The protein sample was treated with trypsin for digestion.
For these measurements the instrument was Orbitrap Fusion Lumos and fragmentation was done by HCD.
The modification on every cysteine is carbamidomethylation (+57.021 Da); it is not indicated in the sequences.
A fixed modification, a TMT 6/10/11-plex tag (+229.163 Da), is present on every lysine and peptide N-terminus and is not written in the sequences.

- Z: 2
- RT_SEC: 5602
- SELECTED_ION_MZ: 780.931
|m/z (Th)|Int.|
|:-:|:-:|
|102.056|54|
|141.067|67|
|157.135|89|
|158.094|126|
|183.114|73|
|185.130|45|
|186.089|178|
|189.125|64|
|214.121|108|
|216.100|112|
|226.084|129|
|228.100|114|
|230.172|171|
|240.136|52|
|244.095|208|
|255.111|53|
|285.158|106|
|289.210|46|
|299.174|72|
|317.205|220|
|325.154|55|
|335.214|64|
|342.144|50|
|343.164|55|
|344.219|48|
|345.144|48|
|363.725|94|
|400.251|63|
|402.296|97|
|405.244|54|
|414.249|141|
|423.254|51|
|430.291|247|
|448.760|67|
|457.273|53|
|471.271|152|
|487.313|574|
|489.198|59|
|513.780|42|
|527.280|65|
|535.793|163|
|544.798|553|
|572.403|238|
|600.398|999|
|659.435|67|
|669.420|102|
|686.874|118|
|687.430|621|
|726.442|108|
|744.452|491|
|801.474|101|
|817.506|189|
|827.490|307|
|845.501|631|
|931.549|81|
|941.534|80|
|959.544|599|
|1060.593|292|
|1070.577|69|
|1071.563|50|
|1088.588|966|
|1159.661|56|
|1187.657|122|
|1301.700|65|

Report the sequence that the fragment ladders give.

The neutral mass is 1559.847 Da for the 2+ precursor at m/z 780.931.

For the b series, read from the N-terminus and start from a proton (1.007):
b1 317.205: +316.198 = S with the terminal +229.16
b2 430.291: +113.086 = L/I
b3 487.313: +57.022 = G
b4 600.398: +113.085 = L/I
b5 687.430: +87.032 = S
b6 744.452: +57.022 = G
b7 845.501: +101.049 = T
b8 959.544: +114.043 = N
b9 1088.588: +129.044 = E
b10 1187.657: +99.069 = V
b11 1301.700: +114.043 = N
From the last b ion up to MH+ less water: 241.14 = possibly L/I + Q (order not shown)

That gives SLGLSGTNEVN[241.14 Da]; these steps do not settle the rest. Any L could be I.

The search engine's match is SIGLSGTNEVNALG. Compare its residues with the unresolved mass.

ALG weighs 241.143, for the gap of 241.14.
Its calculated mass is 1559.836 Da, and the precursor gives 1559.847.

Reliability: near certain, 99%
Assigned peaks: b4 at 600.398 | b9 at 1088.588 | b7 at 845.501 | b5 at 687.430 | b8 at 959.544 | b3 at 487.313 | b6 at 744.452 | b7-H2O at 827.490 | a9 at 1060.593 | b2 at 430.291 | a4 at 572.403 | b1 at 317.205 | internal NE at 244.095 | a7 at 817.506 | internal NA at 186.089 | tag ion at 230.172 | internal NE-H2O at 226.084 | internal NA-CO at 158.094 | b10 at 1187.657 | internal TN at 216.100 | b6-H2O at 726.442 | internal VN at 214.121 | internal VNA at 285.158 | b5-H2O at 669.420 | a2 at 402.296 | internal AL-CO at 157.135 | a8 at 931.549 | b8-H2O at 941.534 | internal NAL at 299.174 | b9-H2O at 1070.577 | a5 at 659.435 | b11 at 1301.700 | y2 at 189.125 | a10 at 1159.661 | internal NEV-H2O at 325.154 | internal NEV at 343.164 | imm E at 102.056 | b9-NH3 at 1071.563 | internal TNE at 345.144 | a1 at 289.210 | internal AL at 185.130